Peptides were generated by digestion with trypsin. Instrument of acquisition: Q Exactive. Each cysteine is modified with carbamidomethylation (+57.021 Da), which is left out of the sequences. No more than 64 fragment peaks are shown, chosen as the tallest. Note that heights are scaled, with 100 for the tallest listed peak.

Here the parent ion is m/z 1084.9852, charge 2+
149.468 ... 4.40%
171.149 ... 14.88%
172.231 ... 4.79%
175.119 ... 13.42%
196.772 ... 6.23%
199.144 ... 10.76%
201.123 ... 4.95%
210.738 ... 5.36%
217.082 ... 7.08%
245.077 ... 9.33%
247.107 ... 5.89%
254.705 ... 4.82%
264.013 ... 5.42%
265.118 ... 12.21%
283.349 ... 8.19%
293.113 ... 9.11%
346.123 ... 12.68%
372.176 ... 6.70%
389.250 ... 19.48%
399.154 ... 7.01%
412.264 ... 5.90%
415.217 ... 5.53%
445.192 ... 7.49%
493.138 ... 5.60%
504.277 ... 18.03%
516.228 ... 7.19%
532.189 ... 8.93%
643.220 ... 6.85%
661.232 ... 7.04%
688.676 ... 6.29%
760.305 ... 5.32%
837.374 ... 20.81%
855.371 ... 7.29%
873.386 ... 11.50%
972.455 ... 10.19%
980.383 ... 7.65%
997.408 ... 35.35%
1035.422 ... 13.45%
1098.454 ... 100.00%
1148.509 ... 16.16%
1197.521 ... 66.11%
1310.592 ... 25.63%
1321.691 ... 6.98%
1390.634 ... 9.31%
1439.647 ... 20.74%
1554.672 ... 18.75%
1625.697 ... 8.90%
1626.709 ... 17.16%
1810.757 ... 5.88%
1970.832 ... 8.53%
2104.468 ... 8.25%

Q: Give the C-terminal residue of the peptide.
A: Arginine, R.

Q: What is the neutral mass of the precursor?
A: Applying (m/z − 1.00728) × 2 yields 2167.956 Da.

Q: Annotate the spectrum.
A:
| m/z | ion |
|---|---|
| 175.119 | y(1) |
| 389.250 | y(3) |
| 504.277 | y(4) |
| 837.374 | y(7) |
| 997.408 | y(8) |
| 1098.454 | y(9) |
| 1197.521 | y(10) |
| 1439.647 | y(12) |
| 1554.672 | y(13) |
| 1625.697 | y(14) |
| 1970.832 | y(17) |
| 199.144 | b(2) |
| 415.217 | b(4) |
| 972.455 | b(9) |
| 980.383 | y(8)-NH3 |
| 171.149 | a(2) |
| 201.123 | int(VT) |
| 217.082 | int(TD) |
| 245.077 | int(DE) |
| 346.123 | int(TDE) |
| 445.192 | int(VTDE) |
| 1626.709 | y(14) isotope |

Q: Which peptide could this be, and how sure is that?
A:
- VVTDEADELVTCSMDDTLR, 0.99

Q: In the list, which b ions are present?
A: b2, b4 and b9.

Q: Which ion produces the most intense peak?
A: The ion observed at m/z 1098.454 is y(9). It represents the last 9 residues (TCSMDDTLR), charge 1+.